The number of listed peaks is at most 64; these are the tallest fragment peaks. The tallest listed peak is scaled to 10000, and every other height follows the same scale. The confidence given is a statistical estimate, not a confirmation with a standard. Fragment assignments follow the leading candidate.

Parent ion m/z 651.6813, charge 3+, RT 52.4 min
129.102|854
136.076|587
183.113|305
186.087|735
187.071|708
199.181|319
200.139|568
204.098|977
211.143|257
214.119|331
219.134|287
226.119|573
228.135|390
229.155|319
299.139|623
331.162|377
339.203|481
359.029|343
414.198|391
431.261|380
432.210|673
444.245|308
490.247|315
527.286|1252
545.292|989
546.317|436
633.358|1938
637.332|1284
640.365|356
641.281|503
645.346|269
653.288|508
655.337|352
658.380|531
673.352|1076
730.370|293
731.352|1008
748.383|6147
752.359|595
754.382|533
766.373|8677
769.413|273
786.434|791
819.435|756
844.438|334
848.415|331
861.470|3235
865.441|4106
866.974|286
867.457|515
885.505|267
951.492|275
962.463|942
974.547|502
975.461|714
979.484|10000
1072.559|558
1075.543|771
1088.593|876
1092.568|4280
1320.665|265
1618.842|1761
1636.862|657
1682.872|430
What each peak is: 204.10 is y2, 546.32 is y5, 633.36 is y6, 748.38 is y7, 861.47 is y8, 974.55 is y9, 1088.59 is y10, 211.14 is b2, 339.20 is b3, 637.33 is b6, 766.37 is b7, 865.44 is b8, 979.48 is b9, 1092.57 is b10, 1320.67 is b12, 1636.86 is b15, 186.09 is y2-H2O, 187.07 is y2-NH3, 730.37 is y7-H2O, 731.35 is y7-NH3, 844.44 is y8-NH3, 848.42 is b8-NH3, 962.46 is b9-NH3, 1075.54 is b10-NH3, 1618.84 is b15-H2O, 951.49 is a9, 200.14 is internal NL-CO, 214.12 is internal VN, 226.12 is internal PQ, 228.14 is internal NL, 331.16 is internal DSK, 432.21 is internal DSKT, 444.25 is internal LDSK, 653.29 is internal PQPSNE
First choice: IPQPSNEVNLLDSKTIQG
Probability: 0.98
Modifications: none
Precursor mass error: +0.3 ppm

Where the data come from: The material is from Homo sapiens. Conditions of this sample: strain: C1R.B*07:02; material: B-lymphoblastoid cells; genotype: transfected with HLA-B*07:02; treatment: uninfected; extract: HLA class I peptides immunopurified with W6/32 antibody; fraction: pool 9. The peptides went into the measurement without being digested by a protease. The measurements were made on Q Exactive.